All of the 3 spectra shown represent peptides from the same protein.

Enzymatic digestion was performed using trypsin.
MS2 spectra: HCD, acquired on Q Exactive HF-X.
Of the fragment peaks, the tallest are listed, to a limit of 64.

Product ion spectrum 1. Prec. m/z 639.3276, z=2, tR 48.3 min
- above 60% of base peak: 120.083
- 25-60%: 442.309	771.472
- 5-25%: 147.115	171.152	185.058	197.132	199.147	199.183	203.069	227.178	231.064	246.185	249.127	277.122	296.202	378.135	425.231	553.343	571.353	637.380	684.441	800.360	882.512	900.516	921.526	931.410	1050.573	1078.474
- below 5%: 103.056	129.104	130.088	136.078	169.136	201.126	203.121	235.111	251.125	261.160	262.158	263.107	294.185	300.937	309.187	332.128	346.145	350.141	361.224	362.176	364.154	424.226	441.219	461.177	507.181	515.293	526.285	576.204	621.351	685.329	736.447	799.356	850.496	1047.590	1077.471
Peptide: DDFESIEPVVK - 0.99
Fragment assignments: 120.08: imm F, 129.10: y1-H2O, 130.09: y1-NH3, 147.12: y1, 169.14: internal PV-CO, 171.15: internal VV-CO, 197.13: internal PV, 199.15: internal VV, 201.13: internal SI, 203.07: a2, 231.06: b2, 235.11: internal DF-CO, 246.19: y2, 249.13: internal FE-CO, 263.11: internal DF, 277.12: internal FE, 296.20: internal PVV, 346.15: internal FES-H2O, 350.14: a3, 364.15: internal FES, 378.14: b3, 442.31: y4, 507.18: b4, 515.29: y9-H2O^2, 553.34: y5-H2O, 571.35: y5, 576.20: b5-H2O, 684.44: y6, 771.47: y7, 882.51: y8-H2O, 900.52: y8, 1047.59: y9
Looks chimeric with: LIEANVYIVSR, 2+, precursor 638.88. Ions: 227.18: b2, 361.22: y3, 637.38: y5, 736.45: y6, 850.50: y7, 921.53: y8, 1050.57: y9

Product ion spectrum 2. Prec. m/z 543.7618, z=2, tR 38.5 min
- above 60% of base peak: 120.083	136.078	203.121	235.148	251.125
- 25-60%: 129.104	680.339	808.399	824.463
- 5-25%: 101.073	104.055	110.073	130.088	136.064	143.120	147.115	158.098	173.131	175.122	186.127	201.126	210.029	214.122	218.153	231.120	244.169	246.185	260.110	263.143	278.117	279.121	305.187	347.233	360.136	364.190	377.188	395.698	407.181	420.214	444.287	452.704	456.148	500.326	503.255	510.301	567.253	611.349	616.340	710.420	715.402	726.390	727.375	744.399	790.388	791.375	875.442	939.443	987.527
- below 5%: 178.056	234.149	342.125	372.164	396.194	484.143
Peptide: FMQLM[Oxidation]DSAK - 0.99
Fragment assignments: 101.07: imm Q, 104.06: imm M, 120.08: imm F, 129.10: y1-H2O, 130.09: y1-NH3, 147.12: y1, 201.13: y2-NH3, 218.15: y2, 251.13: a2, 279.12: b2, 305.19: y3, 395.70: y7-H2O^2, 396.19: y7-NH3^2, 407.18: b3, 420.21: y4, 503.26: y5-CH4SO, 567.25: y5, 616.34: y6-CH4SO, 680.34: y6, 744.40: y7-CH4SO, 790.39: y7-H2O, 791.38: y7-NH3, 808.40: y7, 875.44: y8-CH4SO, 939.44: y8

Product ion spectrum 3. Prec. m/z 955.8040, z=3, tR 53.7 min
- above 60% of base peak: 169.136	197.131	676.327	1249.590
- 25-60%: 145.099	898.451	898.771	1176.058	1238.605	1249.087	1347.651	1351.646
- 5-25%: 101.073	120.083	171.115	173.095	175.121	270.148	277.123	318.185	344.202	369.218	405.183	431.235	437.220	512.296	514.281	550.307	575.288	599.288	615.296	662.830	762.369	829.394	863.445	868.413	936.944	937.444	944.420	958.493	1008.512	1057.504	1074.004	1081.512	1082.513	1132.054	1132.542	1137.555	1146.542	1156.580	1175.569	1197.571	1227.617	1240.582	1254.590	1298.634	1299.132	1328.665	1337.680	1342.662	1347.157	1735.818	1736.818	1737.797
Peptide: TAPVFSVQYHPESAPGPSDANYLFDR - 0.99
Fragment assignments: 101.07: imm Q, 120.08: imm F, 145.10: a2, 173.10: b2, 175.12: y1, 270.15: b3, 344.20: internal PVF, 369.22: b4, 431.24: internal PVFS, 437.22: y3, 550.31: y4, 599.29: y10^2, 676.33: y12^2, 868.41: y16^2, 898.45: y7, 936.94: y17^2, 937.44: y17^2 M+1, 1074.00: y19-NH3^2, 1082.51: y19^2, 1175.57: y21^2, 1197.57: y10, 1240.58: y22-NH3^2, 1249.09: y22^2, 1249.59: y22^2 M+1, 1254.59: y11, 1298.63: y23^2, 1299.13: y23^2 M+1, 1347.16: y24^2, 1347.65: y24^2 M+1, 1351.65: y12, 1735.82: y16, 1736.82: y16 M+1

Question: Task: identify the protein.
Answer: Carbamoyl phosphate synthase small chain (pyrAA, A0A1D2JX70, Brochothrix thermosphacta).

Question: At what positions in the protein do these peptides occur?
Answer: DDFESIEPVVK (67-77), TAPVFSVQYHPESAPGPSDANYLFDR (323-348), FMQLMDSAK (349-357).

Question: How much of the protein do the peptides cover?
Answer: A total of 46 of 363 residues (13%).